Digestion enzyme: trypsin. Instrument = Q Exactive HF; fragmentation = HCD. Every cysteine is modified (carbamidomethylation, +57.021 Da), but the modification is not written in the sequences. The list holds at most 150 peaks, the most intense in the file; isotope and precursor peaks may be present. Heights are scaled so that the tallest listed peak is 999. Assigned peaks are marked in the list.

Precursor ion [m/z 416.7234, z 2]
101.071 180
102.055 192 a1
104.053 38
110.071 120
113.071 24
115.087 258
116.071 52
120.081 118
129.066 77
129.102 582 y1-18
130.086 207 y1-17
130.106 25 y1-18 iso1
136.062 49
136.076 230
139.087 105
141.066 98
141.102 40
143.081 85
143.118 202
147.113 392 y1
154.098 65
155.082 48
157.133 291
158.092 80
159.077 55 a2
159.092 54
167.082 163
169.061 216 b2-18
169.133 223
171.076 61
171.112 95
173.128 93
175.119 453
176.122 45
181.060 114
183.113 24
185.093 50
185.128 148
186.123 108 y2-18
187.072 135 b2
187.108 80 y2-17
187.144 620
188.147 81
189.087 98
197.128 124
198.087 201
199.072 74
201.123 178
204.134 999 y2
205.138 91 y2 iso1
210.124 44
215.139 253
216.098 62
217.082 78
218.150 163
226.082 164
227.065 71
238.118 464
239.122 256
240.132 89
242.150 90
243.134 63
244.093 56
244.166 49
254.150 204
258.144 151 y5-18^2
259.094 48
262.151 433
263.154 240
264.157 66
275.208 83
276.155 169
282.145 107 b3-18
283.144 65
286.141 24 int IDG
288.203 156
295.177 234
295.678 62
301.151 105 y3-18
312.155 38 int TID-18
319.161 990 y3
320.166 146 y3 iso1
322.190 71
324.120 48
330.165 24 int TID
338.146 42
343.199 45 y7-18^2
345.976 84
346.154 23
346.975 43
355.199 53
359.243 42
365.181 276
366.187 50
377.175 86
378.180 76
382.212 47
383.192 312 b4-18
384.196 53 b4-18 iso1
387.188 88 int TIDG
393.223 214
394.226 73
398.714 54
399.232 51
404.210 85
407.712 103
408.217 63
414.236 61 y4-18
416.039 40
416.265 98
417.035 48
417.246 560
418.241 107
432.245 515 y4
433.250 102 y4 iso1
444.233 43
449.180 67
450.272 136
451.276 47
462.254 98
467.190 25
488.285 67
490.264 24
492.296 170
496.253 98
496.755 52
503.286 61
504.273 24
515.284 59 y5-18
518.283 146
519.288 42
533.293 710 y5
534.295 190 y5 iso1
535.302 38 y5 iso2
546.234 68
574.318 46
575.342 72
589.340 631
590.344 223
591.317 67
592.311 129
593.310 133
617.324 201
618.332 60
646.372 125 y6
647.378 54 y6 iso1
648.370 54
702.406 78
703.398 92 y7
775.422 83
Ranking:
1. EGLTIDGK - 99%
PTMs: none
Calculated monoisotopic mass: 831.4338 Da
Error: -1.9 ppm
Backbone bonds with an ion: 7 of 7
Residues whose order the peaks leave open: none